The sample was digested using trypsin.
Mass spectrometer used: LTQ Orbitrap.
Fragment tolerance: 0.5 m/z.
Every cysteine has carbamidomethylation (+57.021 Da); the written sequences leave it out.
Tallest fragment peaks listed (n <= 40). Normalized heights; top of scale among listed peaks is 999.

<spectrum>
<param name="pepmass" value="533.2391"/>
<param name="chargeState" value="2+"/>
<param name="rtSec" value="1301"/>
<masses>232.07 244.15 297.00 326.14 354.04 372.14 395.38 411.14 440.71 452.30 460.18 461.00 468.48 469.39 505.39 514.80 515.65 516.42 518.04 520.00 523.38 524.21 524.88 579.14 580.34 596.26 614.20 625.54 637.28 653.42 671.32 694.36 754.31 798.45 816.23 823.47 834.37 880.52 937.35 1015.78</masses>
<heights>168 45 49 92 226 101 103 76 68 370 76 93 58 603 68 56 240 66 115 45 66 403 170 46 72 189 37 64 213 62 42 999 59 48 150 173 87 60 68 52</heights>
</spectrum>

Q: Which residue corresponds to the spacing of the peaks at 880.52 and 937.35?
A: gap=56.83; residue=glycine (G); residue mass=57.02

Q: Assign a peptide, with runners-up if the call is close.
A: GAGGEGGQGYGR (confidence 99%)

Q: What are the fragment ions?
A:
| m/z | ion |
|---|---|
| 232.07 | y_2 |
| 395.38 | y_3 |
| 452.30 | y_4 |
| 580.34 | y_5 |
| 637.28 | y_6 |
| 694.36 | y_7 |
| 823.47 | y_8 |
| 880.52 | y_9 |
| 440.71 | y_9^2+ |
| 937.35 | y_10 |
| 469.39 | y_10^2+ |
| 372.14 | b_5 |
| 614.20 | b_8 |
| 671.32 | b_9 |
| 834.37 | b_10 |
| 354.04 | b_5-H2O |
| 411.14 | b_6-H2O |
| 596.26 | b_8-H2O |
| 653.42 | b_9-H2O |
| 816.23 | b_10-H2O |
| 524.21 | p-H2O^2+ |

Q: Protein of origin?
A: Major ampullate spidroin 3C variant 1 (MaSp3C1, A0A8X6USJ2), residues 359 to 370.

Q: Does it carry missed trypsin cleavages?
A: Zero.